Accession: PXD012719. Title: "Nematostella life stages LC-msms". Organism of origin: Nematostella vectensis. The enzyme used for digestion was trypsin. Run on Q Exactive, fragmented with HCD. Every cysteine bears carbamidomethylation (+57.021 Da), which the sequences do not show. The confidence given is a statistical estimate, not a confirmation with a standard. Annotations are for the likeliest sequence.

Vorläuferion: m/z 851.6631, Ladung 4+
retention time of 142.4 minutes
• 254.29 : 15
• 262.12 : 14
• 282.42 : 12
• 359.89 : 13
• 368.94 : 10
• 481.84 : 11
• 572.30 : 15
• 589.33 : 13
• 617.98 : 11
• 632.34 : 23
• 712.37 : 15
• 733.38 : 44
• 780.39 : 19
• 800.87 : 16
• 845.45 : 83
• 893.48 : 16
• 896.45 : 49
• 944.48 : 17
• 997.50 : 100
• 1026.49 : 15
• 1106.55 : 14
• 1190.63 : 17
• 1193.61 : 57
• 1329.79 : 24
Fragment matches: y5 632.34; y6 733.38; y7 896.45; y8 997.50; y10 1193.61; b10 2+ 572.30; b17 2+ 944.48
Likeliest peptide: TKHENSVFTVMENTLVGYCPVTYTTLNER
ID confidence: probable
PTMs: only the fixed ones | Elemental formula: C148H231N39O49S2 | Theoretical neutral mass: 3402.6224 Da | Explained intensity: 49% | Bond coverage: 7 of 28 | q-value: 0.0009 | Neutral mass: 3402.623 Da